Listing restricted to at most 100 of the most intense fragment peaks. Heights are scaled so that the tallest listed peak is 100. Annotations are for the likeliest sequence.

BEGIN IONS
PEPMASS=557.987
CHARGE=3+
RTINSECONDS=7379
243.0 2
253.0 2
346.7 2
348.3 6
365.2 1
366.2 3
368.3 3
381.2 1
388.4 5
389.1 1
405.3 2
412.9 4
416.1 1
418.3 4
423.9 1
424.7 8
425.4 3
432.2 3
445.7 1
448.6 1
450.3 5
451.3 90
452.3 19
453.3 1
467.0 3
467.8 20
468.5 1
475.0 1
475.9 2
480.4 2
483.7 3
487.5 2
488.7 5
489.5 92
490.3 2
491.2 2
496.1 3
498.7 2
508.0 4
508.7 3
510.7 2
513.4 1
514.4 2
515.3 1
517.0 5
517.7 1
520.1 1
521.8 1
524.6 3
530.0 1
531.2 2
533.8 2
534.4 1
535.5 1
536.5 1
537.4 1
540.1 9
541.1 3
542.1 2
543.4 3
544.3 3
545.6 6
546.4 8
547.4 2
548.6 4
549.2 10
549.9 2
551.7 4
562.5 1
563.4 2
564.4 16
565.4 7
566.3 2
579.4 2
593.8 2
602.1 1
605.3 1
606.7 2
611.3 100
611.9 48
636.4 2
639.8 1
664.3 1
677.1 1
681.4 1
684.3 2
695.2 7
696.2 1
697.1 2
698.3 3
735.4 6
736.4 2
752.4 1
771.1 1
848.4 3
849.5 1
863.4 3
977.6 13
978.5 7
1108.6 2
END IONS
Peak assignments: 451.3 [y1 +K(tmtpro)] | 564.4 [y2 +L] | 412.9 [y4²⁺ +EM] | 533.8 [y6²⁺ +EL] | 735.4 [b4] | 368.3 [b4²⁺] | 848.4 [b5 +L] | 424.7 [b5²⁺] | 977.6 [b6 +E] | 489.5 [b6²⁺] | 611.3 [b8²⁺ +ML] | 452.3 [y1+i] | 565.4 [y2+i] | 736.4 [b4+i] | 849.5 [b5+i] | 978.5 [b6+i]
Top candidate: (tmtpro)-TEAELEMLK(tmtpro)
Estimated confidence: 99%
Formula: C61[13C]14H128N12[15N]4O23S
Theoretical neutral mass: 1670.9410 Da
Backbone bonds with an ion: 6 of 8
Precursor neutral mass: 1670.939 Da

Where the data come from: Sample: Homo sapiens. Sample conditions: strain: HEK293A; material: cells; extract: streptavidin pulldown of biotinylated proteins; multiplexed conditions: Galphaq(Q209L)-TurboID, Galphaq(wild type)-TurboID, TurboID-CaaX control. Proteolysis was carried out with trypsin. MS instrument: Orbitrap Fusion | fragmentation: CID. Fragment tolerance: 0.5 m/z.